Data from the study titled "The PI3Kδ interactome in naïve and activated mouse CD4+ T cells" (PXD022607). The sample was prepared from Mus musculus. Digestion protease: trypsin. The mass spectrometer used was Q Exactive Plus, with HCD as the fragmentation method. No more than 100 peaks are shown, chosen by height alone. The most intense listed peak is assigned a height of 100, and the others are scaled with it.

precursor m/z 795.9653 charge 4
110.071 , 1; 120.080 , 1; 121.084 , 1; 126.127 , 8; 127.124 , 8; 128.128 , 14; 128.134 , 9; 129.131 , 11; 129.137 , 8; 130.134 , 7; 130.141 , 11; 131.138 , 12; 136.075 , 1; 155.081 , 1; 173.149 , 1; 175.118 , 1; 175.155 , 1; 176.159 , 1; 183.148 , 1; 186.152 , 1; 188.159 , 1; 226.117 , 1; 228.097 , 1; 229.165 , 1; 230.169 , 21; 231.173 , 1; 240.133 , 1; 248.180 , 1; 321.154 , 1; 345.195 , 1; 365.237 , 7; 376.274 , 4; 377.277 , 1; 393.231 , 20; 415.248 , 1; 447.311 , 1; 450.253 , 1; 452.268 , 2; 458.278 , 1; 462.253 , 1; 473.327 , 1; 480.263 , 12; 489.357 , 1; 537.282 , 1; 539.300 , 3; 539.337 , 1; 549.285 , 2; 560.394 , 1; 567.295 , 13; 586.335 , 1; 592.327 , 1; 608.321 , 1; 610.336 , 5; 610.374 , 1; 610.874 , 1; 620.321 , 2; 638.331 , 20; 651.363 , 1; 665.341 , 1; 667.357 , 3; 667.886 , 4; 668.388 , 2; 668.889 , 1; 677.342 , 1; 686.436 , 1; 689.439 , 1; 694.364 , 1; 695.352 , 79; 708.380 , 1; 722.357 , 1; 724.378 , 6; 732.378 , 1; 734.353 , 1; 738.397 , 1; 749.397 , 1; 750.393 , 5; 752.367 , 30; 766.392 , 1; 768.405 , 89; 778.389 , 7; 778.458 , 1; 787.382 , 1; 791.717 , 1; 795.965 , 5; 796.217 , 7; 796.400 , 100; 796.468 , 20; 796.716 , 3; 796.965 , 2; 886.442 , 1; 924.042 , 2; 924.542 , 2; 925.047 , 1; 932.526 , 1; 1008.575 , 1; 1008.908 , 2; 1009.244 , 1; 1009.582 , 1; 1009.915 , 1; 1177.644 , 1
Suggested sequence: [TMT6plex]-DIQYLK[TMT6plex]DSLALGK[TMT6plex]TEEEALK[TMT6plex] (confidence 0.60) or other (confidence 0.40)
What each peak is:
376.274 → y1
489.357 → y2
560.394 → y3
689.439 → y4
924.042 → y13(2+)
345.195 → b1
458.278 → b2
586.335 → b3
749.397 → b4
610.374 → b6(2+)
667.886 → b7(2+)
732.378 → b4-17
791.717 → p-17(4+)
795.965 → p(4+)
136.075 → imm(Y)
230.169 → intact tag
126.127 → tag reporter
127.124 → tag reporter
128.128 → tag reporter
128.134 → tag reporter
129.131 → tag reporter
129.137 → tag reporter
130.134 → tag reporter
130.141 → tag reporter
131.138 → tag reporter
231.173 → intact tag+i
377.277 → y1+i
610.874 → b6(2+)+i
668.388 → b7(2+)+i
668.889 → b7(2+)+2i
796.217 → p(4+)+i
796.468 → p(4+)+2i
796.716 → p(4+)+3i
924.542 → y13(2+)+i
925.047 → y13(2+)+2i